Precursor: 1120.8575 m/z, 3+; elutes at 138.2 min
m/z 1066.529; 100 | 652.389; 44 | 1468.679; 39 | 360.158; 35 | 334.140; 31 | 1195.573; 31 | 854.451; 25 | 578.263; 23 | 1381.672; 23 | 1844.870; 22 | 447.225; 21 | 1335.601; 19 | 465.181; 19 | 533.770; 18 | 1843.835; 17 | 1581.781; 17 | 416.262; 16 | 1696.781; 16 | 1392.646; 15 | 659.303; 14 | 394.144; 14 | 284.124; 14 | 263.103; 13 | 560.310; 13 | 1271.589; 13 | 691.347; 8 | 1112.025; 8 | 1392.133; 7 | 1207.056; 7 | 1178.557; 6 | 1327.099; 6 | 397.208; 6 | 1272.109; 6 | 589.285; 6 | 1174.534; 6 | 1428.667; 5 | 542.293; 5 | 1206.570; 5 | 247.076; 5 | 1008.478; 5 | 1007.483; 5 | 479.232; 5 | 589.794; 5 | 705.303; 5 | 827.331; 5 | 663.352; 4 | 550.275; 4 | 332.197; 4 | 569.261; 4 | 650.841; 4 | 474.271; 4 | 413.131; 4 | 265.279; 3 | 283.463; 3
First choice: LMDFAIEEGDPEGIFDLSWEPDSDHVQLR, probability 0.99
Modified residues: none | Formula: C149H218N36O51S | Calculated mass: 3359.5292 Da | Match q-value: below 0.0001 | From protein: Cadherin-16 (Cdh16, O88338) | Species: Mus musculus | Order not shown by the fragments: L1-D3, F4-A5, G9-E12, G13-I14, P21-D22, S23-D24, H25-V26, Q27-R29
Labelled peaks: y9 at 1066.529, y5 at 652.389, y12 at 1468.679, b3 at 360.158, int DFA at 334.140, y10 at 1195.573, y7 at 854.451, b5 at 578.263, y11 at 1381.672, int DFAI at 447.225, y23++ at 1335.601, int MDFA at 465.181, y9++ at 533.770, y15 at 1843.835, y13 at 1581.781, y3 at 416.262, y14 at 1696.781, y24++ isotope at 1392.646, int PEGIFD at 659.303, int MDF at 394.144, int PEG at 284.124, int DF at 263.103, b6 at 691.347, y19-NH3++ at 1112.025, y24++ at 1392.133, y10-NH3 at 1178.557, y23-NH3++ at 1327.099, int PEGI at 397.208, y10-H2O++ at 589.285, y21++ at 1206.570, int MD at 247.076, y17++ at 1007.483, a6 at 663.352, int FAI at 332.197

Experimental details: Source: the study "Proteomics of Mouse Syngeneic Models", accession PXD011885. Taxon: Mus musculus. Conditions of this sample: strain: RENCA; tumor type: renal cancer; extract: membrane-enriched fraction. Protein digestion was performed with trypsin. Which instrument and fragmentation? Q Exactive and HCD.